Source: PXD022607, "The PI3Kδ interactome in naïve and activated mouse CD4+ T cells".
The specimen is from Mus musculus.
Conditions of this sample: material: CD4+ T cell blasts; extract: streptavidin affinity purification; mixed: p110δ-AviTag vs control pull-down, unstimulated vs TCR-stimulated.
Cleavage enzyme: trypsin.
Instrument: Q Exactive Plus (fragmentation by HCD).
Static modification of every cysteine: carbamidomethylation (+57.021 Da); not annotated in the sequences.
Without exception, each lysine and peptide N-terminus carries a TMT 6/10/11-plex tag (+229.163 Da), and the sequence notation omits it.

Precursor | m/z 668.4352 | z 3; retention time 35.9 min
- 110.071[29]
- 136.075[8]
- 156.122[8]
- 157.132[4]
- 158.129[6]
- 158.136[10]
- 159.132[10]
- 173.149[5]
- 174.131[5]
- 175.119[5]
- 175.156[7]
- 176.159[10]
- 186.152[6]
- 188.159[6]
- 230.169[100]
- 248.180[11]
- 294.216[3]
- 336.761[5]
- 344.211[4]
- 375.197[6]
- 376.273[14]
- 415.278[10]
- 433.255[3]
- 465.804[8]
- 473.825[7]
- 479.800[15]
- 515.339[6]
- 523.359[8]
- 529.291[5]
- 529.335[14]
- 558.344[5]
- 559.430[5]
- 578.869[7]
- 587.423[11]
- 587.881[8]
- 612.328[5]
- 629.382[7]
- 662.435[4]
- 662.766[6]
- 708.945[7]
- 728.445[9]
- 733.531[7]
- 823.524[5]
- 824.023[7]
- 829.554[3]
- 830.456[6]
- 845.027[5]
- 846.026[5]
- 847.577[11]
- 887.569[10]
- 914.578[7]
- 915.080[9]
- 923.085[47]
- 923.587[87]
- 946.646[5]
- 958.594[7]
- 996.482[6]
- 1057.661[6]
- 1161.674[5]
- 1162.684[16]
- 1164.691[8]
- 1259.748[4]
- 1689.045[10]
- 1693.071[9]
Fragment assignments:
* 376.27 = y1 +K
* 733.53 = y2 +K
* 847.58 = y3 +N
* 946.65 = y4 +V
* 473.83 = y4(2+)
* 523.36 = y5(2+) +V
* 587.88 = y6(2+) +E
* 708.95 = y8(2+) +LE
* 587.42 = b1 +K
* 294.22 = b1(2+)
* 829.55 = b3 +LE
* 415.28 = b3(2+)
* 958.59 = b4 +E
* 479.80 = b4(2+)
* 1057.66 = b5 +V
* 529.34 = b5(2+)
* 578.87 = b6(2+) +V
* 559.43 = a1
* 662.44 = prec-H2O(3+)
* 662.77 = prec-NH3(3+)
* 230.17 = whole tag
Likeliest peptide: KLEEVVNKK (high)
Theoretical neutral mass: 2002.2962 Da | Share of listed intensity explained: 37% | Backbone bonds with an ion: 7 of 8 | Species: Mus musculus | Observed mass: 2002.284 Da | Order taken from the database: L2-E3